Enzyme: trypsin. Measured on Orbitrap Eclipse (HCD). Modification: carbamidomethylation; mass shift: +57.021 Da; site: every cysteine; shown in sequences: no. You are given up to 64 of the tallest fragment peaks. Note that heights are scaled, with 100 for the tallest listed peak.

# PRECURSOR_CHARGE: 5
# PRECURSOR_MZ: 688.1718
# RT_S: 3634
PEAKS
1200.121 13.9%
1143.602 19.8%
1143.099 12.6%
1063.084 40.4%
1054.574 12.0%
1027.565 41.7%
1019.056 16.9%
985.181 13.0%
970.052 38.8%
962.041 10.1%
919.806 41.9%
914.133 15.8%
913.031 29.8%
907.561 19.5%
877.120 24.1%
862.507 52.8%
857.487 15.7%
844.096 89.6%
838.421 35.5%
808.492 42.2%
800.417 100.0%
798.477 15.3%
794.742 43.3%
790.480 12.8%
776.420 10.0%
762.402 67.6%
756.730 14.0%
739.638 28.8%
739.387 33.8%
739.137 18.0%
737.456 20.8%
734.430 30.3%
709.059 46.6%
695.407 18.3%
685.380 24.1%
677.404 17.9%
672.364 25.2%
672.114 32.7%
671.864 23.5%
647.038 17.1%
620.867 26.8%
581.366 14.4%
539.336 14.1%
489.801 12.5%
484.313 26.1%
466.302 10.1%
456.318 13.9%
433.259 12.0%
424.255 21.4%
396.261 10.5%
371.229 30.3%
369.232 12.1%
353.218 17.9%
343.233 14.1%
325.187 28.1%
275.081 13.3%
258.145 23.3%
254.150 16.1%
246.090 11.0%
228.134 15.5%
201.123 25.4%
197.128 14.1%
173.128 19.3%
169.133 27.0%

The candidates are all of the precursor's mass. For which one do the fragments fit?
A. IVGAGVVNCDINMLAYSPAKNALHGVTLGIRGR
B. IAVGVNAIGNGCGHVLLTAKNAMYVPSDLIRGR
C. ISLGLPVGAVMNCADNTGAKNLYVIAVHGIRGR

The answer is ISLGLPVGAVMNCADNTGAKNLYVIAVHGIRGR, option C. For the b and y ions, the match counts are 0 for A, 0 for B and 31 for C.

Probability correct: 0.98
Labelled peaks:
695.407,y6
433.259,y8++
489.801,y9++
539.336,y10++
620.867,y11++
677.404,y12++
734.430,y13++
798.477,y14++
862.507,y16++
913.031,y17++
970.052,y18++
647.038,y18+++
1027.565,y19++
685.380,y19+++
1063.084,y20++
709.059,y20+++
1143.099,y21++
762.402,y21+++
1200.121,y22++
800.417,y22+++
844.096,y23+++
877.120,y24+++
919.806,y26+++
985.181,y28+++
201.123,b2
371.229,b4
484.313,b5
581.366,b6
737.456,b8
808.492,b9
907.561,b10
1019.056,y19-NH3++
1054.574,y20-NH3++
353.218,b4-H2O
466.302,b5-H2O
790.480,b9-H2O
173.128,a2
343.233,a4
456.318,a5
169.133,internal-PV-CO
197.128,internal-PV
228.134,internal-NL
246.090,internal-MN
254.150,internal-PVG
258.145,internal-SLG
275.081,internal-NC
325.187,internal-PVGA
424.255,internal-PVGAV
1143.602,y21++ isotope